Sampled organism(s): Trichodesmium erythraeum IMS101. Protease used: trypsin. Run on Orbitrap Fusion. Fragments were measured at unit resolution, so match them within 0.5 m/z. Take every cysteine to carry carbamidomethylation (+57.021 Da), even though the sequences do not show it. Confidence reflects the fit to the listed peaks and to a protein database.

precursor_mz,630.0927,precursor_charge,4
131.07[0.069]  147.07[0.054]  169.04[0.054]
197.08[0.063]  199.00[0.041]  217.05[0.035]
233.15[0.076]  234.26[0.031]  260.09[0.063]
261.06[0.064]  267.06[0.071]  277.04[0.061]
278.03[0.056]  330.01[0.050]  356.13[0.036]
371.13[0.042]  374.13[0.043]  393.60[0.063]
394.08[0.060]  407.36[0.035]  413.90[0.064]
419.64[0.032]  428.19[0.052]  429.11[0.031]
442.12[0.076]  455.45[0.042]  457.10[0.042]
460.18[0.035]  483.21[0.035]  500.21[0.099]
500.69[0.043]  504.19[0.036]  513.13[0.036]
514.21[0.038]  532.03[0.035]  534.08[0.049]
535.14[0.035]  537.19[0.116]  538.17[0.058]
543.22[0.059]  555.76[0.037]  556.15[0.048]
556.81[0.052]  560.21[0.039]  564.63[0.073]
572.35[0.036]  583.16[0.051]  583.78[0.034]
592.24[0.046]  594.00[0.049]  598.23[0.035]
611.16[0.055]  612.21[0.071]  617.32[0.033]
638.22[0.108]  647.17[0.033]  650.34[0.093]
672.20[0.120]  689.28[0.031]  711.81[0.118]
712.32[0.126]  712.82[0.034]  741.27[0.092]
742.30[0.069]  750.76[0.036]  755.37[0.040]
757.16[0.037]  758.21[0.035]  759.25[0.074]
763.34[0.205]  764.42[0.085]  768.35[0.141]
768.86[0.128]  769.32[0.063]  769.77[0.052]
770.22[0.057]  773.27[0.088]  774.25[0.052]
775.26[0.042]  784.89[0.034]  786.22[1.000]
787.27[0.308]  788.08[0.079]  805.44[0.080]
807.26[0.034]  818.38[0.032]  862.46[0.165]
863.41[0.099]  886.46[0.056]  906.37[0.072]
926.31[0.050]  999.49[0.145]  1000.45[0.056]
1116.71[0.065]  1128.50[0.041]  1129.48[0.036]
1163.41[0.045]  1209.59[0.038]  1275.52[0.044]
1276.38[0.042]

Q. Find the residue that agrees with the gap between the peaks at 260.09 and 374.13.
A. The gap amounts to 114.04; the matching residue is asparagine (N) at residue mass 114.04.

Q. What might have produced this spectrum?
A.
#1 SAIRDENPVLFFEHVLLYNLK	0.99

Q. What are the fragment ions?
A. [(147.07, "y1 +K"), (260.09, "y2 +L"), (374.13, "y3 +N"), (537.19, "y4 +Y"), (650.34, "y5 +L"), (763.34, "y6 +L"), (862.46, "y7 +V"), (999.49, "y8 +H"), (500.21, "y8^2"), (1128.50, "y9 +E"), (1275.52, "y10 +F"), (638.22, "y10^2"), (712.32, "y11^2 +F"), (768.86, "y12^2 +L"), (428.19, "b4"), (543.22, "b5 +D"), (672.20, "b6 +E"), (786.22, "b7 +N"), (356.13, "y3-18"), (764.42, "y6 isotope"), (787.27, "b7 isotope"), (863.41, "y7 isotope"), (1000.45, "y8 isotope"), (1276.38, "y10 isotope")]

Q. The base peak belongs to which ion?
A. m/z 786.22, ion b7, the first 7 residues (SAIRDEN), charge 1+.

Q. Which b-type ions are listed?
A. b4, b5, b6 and b7.

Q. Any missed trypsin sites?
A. The sequence shows 1: after R4.